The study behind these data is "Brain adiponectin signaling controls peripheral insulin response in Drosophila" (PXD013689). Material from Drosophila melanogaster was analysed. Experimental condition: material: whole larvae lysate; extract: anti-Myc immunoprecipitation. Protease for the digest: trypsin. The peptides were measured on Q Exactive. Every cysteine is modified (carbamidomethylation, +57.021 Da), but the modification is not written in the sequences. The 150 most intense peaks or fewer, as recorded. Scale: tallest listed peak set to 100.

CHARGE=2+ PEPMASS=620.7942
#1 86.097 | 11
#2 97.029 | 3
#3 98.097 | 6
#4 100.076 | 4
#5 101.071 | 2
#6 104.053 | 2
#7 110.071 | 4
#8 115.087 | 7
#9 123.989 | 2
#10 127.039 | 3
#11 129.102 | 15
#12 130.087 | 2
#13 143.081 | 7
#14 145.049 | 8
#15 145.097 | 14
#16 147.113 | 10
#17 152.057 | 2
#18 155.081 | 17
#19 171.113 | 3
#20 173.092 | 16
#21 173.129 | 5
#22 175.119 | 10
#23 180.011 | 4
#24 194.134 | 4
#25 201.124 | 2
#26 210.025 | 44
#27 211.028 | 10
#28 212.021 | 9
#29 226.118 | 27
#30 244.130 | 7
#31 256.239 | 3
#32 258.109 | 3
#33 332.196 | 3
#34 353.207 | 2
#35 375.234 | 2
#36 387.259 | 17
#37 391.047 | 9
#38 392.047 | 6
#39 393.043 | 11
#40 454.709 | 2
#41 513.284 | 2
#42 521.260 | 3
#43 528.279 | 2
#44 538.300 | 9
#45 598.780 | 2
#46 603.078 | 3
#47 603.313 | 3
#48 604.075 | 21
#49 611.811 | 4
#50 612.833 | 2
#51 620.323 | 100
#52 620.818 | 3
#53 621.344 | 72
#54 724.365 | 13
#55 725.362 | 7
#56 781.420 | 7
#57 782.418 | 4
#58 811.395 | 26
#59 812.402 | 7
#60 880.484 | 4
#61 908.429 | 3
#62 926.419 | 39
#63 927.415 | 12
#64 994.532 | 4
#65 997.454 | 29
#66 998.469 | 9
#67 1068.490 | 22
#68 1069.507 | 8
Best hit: ATAADSGEYTVR [almost certain, 99%]
Molecular formula: C51H81N15O21
Error: +0.6 ppm
Backbone bonds with an ion: 8 of 11
Protein's organism: Drosophila melanogaster
Neutral mass: 1239.574 Da
Fragment ions:
175.119 y1
375.234 y3
538.300 y4
724.365 y6
811.395 y7
926.419 y8
997.454 y9
1068.490 y10
173.092 b2
244.130 b3
908.429 y8-H2O
454.709 y8-H2O 2+
155.081 b2-H2O
226.118 b3-H2O
145.097 a2
115.087 int(AA-CO)
143.081 int(AA)
173.129 int(TV-CO)
201.124 int(TV)
258.109 int(AAD)
725.362 y6 iso1
812.402 y7 iso1
927.415 y8 iso1